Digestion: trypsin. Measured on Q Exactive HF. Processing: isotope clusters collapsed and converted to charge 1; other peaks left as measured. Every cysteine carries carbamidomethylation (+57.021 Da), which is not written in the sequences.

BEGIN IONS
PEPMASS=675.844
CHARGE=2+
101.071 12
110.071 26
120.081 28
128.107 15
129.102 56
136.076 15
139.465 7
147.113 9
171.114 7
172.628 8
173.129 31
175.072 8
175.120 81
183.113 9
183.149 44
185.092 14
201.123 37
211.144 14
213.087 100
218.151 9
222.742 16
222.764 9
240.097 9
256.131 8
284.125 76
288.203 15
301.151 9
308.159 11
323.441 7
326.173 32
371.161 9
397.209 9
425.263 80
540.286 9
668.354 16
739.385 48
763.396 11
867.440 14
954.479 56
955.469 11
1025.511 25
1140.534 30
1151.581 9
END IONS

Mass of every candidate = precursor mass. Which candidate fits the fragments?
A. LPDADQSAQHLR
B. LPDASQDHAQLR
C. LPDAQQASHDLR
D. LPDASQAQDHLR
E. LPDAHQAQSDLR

The answer is D.

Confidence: secure, 99%
Interpreted peaks: 101.071 [Imm-Q], 110.071 [Imm-H], 175.120 [y1], 183.149 [a2], 185.092 [internal-PD-CO], 211.144 [b2], 213.087 [internal-PD], 284.125 [internal-PDA], 288.203 [y2], 308.159 [b3-H2O], 326.173 [b3], 397.209 [b4], 425.263 [y3], 540.286 [y4], 668.354 [y5], 739.385 [y6], 867.440 [y7], 954.479 [y8], 1025.511 [y9], 1140.534 [y10]